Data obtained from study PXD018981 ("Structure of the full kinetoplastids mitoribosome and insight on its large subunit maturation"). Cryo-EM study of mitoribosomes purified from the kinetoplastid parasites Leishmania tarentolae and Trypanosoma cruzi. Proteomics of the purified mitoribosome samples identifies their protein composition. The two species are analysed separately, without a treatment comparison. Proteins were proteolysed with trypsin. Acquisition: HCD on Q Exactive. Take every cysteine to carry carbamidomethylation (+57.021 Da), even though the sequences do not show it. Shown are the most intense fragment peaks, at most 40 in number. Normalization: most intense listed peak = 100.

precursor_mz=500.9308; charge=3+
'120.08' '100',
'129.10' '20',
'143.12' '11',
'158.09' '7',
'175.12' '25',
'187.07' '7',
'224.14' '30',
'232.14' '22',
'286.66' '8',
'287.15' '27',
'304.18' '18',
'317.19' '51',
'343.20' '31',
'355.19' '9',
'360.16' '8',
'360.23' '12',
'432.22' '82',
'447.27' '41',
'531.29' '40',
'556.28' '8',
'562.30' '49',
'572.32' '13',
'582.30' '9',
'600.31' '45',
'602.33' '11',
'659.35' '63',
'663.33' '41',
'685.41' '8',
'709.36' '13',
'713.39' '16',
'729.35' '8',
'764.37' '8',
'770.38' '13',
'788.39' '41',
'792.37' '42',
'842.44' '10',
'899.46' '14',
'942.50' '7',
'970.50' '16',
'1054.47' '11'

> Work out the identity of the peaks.
432.22 y_4 | 659.35 y_7 | 317.19 y_3 | 600.31 b_5 | 788.39 y_8 | 531.29 y_5 | 175.12 y_1 | 970.50 b_9 | 713.39 b_6 | 899.46 b_8 | 572.32 a_5 | 770.38 y_8-18 | 602.33 y_6 | 842.44 b_7 | 582.30 b_5-18 | 158.09 y_1-17 | 942.50 a_9 | 187.07 int(EG)

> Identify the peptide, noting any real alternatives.
IDRNTLEGAVDAAR
Estimated confidence: 0.99
Lower-ranked matches: none
Likely co-fragmented peptide: FRPFDEFDSKGR (3+), giving 232.14 y_2 | 304.18 b_2 | 360.23 y_3 | 447.27 y_4 | 562.30 y_5 | 663.33 b_5 | 709.36 y_6 | 792.37 b_6